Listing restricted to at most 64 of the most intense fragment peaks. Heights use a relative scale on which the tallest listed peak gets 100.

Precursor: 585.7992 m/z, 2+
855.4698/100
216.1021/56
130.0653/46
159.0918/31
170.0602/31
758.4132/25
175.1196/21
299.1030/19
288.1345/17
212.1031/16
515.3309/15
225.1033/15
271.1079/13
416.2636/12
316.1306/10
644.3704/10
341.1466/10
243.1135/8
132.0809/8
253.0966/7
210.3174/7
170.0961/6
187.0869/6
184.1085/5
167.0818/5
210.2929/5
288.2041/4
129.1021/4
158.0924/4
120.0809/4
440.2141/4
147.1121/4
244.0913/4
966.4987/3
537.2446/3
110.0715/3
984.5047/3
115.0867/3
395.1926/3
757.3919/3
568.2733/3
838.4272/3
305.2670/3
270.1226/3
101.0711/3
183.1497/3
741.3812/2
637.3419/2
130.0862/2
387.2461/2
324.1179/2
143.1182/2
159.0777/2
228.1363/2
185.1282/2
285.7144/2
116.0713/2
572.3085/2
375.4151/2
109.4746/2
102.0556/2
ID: WEPNEVQIR
Match confidence: 99%
Not ruled out: none in contention
Molecular formula: C52H79N15O16 | Mass error: +0.8 ppm | Matched intensity: 51% | Bond coverage: 8 of 8 | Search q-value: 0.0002
Peaks accounted for: y(1) (175.1196) | y(2) (288.2041) | y(3) (416.2636) | y(4) (515.3309) | y(5) (644.3704) | y(6) (758.4132) | y(7) (855.4698) | y(8) (984.5047) | b(2) (316.1306) | y(1)-NH3 (158.0924) | y(6)-NH3 (741.3812) | y(8)-H2O (966.4987) | a(2) (288.1345) | int. PN-CO (184.1085) | int. PN (212.1031) | int. VQ (228.1363) | int. NE (244.0913) | int. EPN (341.1466) | int. PNEV (440.2141) | int. PNEVQ (568.2733) | imm Q (101.0711) | imm E (102.0556) | imm W (159.0918)

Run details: The sample is from Cupriavidus necator H16. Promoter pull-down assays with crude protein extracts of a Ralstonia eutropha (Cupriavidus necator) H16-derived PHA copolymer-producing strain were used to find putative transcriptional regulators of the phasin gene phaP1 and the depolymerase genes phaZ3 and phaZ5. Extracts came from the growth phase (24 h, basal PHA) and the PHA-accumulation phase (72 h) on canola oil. Recorded for this sample: strain: Re2058/pCB113 (derived from H16); material: promoter pull-down eluate from crude protein extract; medium: mineral salts medium with canola oil and urea; treatment: promoter DNA pull-down. Digestion: trypsin. Measurements were performed with Q Exactive HF as the instrument. These are deconvoluted peaks, so an ion of higher charge, the precursor included, can appear at its 1+ m/z.